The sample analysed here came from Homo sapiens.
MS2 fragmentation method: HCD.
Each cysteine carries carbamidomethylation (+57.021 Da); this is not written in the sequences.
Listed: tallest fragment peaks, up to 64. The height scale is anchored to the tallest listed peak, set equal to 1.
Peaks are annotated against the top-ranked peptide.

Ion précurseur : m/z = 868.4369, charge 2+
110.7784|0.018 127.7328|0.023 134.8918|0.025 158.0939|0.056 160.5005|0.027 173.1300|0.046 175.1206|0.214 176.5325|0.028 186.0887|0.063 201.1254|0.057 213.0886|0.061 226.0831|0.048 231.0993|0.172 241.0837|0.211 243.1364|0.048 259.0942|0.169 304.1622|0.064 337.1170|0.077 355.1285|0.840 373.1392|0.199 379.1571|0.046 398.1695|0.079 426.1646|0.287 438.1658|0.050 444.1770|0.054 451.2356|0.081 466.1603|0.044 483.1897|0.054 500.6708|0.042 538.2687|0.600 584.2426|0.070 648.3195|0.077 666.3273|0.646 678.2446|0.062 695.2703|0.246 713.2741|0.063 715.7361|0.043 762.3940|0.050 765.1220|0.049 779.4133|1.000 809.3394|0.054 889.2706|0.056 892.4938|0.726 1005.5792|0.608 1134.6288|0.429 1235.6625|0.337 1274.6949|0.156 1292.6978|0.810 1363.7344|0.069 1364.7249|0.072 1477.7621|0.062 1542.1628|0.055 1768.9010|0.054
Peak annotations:
175.1206,y1 +R
304.1622,y2 +E
451.2356,y3 +F
538.2687,y4 +S
666.3273,y5 +Q
779.4133,y6 +L
892.4938,y7 +L
1005.5792,y8 +L
1134.6288,y9 +E
1235.6625,y10 +T
1292.6978,y11 +G
1363.7344,y12 +A
1477.7621,y13 +N
259.0942,b2 +EE
373.1392,b3 +N
444.1770,b4 +A
158.0939,y1-17
648.3195,y5-18
762.3940,y6-17
1274.6949,y11-18
241.0837,b2-18
355.1285,b3-18
426.1646,b4-18
483.1897,b5-18
584.2426,b6-18
713.2741,b7-18
231.0993,a2
186.0887,int(NA)
243.1364,int(EL)
Best candidate: EENAGTELLLQSFER
Probability: 99%
Mods: none
Monoisotopic mass: 1734.8424 Da
Explained intensity: 86%
Measured neutral mass: 1734.859 Da
Stretches of unproven order: none